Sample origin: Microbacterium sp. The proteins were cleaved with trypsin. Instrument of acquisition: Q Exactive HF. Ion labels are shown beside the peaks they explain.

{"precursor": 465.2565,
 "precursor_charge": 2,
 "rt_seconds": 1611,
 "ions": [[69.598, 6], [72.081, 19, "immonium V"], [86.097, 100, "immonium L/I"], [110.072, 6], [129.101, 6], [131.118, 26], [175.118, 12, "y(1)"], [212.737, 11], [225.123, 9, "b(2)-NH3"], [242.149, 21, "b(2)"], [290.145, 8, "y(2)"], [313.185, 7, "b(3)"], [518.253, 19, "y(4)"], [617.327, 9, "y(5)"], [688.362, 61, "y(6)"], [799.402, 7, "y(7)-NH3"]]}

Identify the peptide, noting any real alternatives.
IQAVVEDR - almost certain, 99%

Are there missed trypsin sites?
Missed cleavages: none.

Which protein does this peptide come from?
ABC transporter ATP-binding protein (NMQ05_11845, A0ACD4B2I8, Microbacterium maritypicum), residues 274 to 281.